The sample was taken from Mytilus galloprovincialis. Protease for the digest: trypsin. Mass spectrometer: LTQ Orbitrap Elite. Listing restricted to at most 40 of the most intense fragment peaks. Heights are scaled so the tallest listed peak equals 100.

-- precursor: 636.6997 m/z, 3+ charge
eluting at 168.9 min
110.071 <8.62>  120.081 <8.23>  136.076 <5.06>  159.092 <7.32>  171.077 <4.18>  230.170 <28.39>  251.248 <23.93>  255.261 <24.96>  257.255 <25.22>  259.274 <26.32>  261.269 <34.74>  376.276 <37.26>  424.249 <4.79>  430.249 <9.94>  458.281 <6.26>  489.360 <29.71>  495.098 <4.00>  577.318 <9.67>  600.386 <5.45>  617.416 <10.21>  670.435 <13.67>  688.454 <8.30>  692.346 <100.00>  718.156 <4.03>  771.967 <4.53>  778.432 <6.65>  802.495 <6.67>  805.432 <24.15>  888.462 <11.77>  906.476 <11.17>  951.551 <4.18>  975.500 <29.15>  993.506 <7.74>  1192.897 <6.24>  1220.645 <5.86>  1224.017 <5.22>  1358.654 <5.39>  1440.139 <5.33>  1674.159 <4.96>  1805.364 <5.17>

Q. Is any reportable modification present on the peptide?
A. Yes, record a TMT 6/10/11-plex tag on the N-terminus and a TMT 6/10/11-plex tag on K13.

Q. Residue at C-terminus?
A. K, lysine.

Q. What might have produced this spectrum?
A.
  [TMT6plex]-AEFDLTSLNAQLK[TMT6plex] [near certain]

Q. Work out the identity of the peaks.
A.
immonium F	120.081
cleaved tag	230.170
y1	376.276
b2	430.249
y2	489.360
b3	577.318
y3-NH3	600.386
y3	617.416
y4	688.454
b4	692.346
y5	802.495
b5	805.432
b6-H2O	888.462
b6	906.476
b7-H2O	975.500
b7	993.506
b9	1220.645

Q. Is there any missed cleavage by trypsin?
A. Zero.

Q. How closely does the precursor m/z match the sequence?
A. From the calculated m/z, 636.6996, an error of +0.2 ppm follows.

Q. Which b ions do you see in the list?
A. b2, b3, b4, b5, b6, b7 and b9.

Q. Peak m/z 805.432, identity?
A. The ion b5 accounts for m/z 805.432: the first 5 residues (AEFDL), charge 1+.